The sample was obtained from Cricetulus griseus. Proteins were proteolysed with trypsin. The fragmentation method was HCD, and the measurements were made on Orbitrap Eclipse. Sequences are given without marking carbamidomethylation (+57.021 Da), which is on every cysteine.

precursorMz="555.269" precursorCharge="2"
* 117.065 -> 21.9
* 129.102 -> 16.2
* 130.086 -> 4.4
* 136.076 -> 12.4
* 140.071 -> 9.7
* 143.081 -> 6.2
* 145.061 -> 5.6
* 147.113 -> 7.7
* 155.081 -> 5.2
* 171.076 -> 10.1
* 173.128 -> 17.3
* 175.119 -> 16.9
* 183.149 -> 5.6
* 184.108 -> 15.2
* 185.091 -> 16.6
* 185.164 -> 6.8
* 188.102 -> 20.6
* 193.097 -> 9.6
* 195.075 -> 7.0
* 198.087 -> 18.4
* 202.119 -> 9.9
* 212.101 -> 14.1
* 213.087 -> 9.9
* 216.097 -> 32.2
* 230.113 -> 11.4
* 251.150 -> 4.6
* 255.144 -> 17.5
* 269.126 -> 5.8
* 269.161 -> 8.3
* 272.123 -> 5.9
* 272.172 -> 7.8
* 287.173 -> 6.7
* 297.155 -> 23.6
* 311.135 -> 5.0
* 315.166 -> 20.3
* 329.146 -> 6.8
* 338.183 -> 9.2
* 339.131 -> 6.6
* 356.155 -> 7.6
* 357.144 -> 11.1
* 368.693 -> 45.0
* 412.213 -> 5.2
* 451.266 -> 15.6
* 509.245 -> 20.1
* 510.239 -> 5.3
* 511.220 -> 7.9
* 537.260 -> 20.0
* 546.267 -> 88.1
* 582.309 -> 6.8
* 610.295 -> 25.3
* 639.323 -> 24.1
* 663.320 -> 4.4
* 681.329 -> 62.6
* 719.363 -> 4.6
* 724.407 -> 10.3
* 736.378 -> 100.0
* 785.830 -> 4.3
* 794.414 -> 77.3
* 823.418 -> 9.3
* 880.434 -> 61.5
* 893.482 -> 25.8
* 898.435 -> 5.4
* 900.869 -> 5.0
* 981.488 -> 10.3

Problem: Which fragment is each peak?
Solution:
175.119 y1 +R
338.183 y2 +Y
451.266 y3 +I
582.309 y4 +M
639.323 y5 +G
736.378 y6 +P
368.693 y6^2
823.418 y7 +S
412.213 y7^2
880.434 y8 +G
981.488 y9 +T
230.113 b2 +QT
719.363 y6-17
212.101 b2-18
213.087 b2-17
269.126 b3-18
356.155 b4-18
357.144 b4-17
510.239 b6-18
511.220 b6-17
202.119 a2
546.267 p-18^2
117.065 internal-GS-28
145.061 internal-GS
155.081 internal-PG
185.091 internal-SP
136.076 Imm-Y

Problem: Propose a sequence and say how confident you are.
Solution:
- QTGSPGMIYR | very high
Likely co-fragmented peptide: NTVIATGGYGR/2 at m/z 554.79, with b2 216.097, b3 315.166, y5 509.245, y6 610.295, y7 681.329, y8 794.414, y9 893.482